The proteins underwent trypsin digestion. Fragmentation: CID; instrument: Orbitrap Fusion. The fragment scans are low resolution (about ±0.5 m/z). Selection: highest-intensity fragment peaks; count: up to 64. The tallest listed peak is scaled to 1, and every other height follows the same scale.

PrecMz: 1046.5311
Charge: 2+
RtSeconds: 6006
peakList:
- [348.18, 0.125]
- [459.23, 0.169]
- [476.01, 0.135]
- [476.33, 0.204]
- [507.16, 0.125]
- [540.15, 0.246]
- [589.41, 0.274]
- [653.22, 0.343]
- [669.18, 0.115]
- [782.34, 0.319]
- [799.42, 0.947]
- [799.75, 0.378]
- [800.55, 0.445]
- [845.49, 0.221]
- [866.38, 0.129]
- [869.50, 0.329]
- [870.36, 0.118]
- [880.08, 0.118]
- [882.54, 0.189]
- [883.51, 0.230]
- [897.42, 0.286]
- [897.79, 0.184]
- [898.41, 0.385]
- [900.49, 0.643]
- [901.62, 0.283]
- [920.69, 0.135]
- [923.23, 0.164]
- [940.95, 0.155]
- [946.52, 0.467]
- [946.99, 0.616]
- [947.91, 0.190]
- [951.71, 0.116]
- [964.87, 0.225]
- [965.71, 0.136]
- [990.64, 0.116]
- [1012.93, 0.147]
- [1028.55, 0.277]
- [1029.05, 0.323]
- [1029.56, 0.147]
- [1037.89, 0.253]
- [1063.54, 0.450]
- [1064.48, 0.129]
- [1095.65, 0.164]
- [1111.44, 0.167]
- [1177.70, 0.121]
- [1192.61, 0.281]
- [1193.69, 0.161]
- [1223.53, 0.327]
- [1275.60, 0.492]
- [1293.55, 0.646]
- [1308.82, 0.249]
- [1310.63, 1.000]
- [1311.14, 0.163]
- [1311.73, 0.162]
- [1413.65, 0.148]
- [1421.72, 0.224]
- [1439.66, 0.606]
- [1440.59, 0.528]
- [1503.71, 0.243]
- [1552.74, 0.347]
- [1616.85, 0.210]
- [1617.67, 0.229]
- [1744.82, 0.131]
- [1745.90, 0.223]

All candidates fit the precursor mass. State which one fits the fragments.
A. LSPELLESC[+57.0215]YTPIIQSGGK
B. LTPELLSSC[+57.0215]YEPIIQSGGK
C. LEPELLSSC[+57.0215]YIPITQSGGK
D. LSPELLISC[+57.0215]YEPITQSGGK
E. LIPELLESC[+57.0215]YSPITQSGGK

Pick A, LSPELLESC[+57.0215]YTPIIQSGGK.

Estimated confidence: 0.99
Assigned peaks: y12 (1310.63); y8 (799.42); b11 (1293.55); y9 (900.49); y13 (1439.66); y13 M+1 (1440.59); b11-H2O (1275.60); y17²⁺ (946.52); y10 (1063.54); y16²⁺ (898.41); y14 (1552.74); b6 (653.22); b8 (869.50); y11 (1223.53); b7 (782.34); y9 M+1 (901.62); b10 (1192.61); y6 (589.41); b5 (540.15); b13 (1503.71); y9-NH3 (883.51); b14 M+1 (1617.67); y13-H2O (1421.72); b14 (1616.85); y5 (476.33); y9-H2O (882.54); y5-NH3 (459.23); b10 M+1 (1193.69); b15 (1744.82); y10 M+1 (1064.48); y4 (348.18); b8 M+1 (870.36)